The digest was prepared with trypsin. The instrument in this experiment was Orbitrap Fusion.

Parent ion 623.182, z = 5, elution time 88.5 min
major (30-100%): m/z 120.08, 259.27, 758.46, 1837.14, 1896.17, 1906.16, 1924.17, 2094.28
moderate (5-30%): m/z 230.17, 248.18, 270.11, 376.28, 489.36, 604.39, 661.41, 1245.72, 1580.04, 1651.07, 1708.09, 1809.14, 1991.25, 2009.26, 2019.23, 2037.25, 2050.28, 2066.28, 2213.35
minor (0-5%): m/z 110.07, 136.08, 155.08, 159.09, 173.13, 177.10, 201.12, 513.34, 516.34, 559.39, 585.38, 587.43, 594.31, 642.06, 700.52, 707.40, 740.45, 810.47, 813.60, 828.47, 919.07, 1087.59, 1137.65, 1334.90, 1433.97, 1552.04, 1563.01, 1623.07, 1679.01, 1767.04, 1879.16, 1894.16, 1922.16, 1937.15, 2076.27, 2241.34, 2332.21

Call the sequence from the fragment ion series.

The precursor ion at m/z 623.182 carries charge 5+, so its neutral mass is 3110.874 Da.

y series | from C-terminus | start H2O + H+ (19.018):
y1 376.28: +357.26 = K(+229.16)
y2 489.36: +113.08 = L/I
y3 604.39: +115.03 = D
y4 661.41: +57.02 = G
y5 758.46: +97.05 = P
Difference between MH+ and the last y ion: 2353.42 = a gap that this step does not resolve

b ions read from the N-terminal end; the starting point is a proton (1.007):
b1 587.43: +586.42 = K(+229.16) with the terminal +229.16
b2 700.52: +113.09 = L/I
b3 813.60: +113.08 = L/I
b 1580.04: +766.44 = a gap that this step does not resolve
b 1651.07: +71.03 = A
b 1708.09: +57.02 = G
b 1837.14: +129.05 = E
b 1924.17: +87.03 = S
b 2037.25: +113.08 = L/I
b 2094.28: +57.03 = G
b 2241.34: +147.06 = F

The complement of y 758.46 lies 113.09 from b 2241.34: L/I

These singly charged ions give only part of the sequence: [+229.1629]-K[+229.1629]LL<766.44>AGESLGFLPGDLK[+229.1629]. I and L are not distinguished.

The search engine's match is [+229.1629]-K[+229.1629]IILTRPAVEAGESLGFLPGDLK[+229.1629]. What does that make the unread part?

Gap 766.44 -> LTRPAVE (766.434)
Whole peptide: calculated 3110.868 Da, measured 3110.874.

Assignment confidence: very strong
Peak assignments:
120.08  immonium F
155.08  internal PG
173.13  internal SL-CO
201.12  internal SL
230.17  whole tag
270.11  internal PGD
376.28  y1
489.36  y2
587.43  b1
604.39  y3
642.06  b14+++
661.41  y4
700.52  b2
740.45  y5-H2O
758.46  y5
813.60  b3
919.07  b13++
1334.90  b8-NH3
1433.97  b9-NH3
1552.04  a10
1563.01  b10-NH3
1580.04  b10
1623.07  a11
1651.07  b11
1708.09  b12
1809.14  a13
1837.14  b13
1896.17  a14
1906.16  b14-H2O
1924.17  b14
2009.26  a15
2019.23  b15-H2O
2037.25  b15
2066.28  a16
2076.27  b16-H2O
2094.28  b16
2213.35  a17
2241.34  b17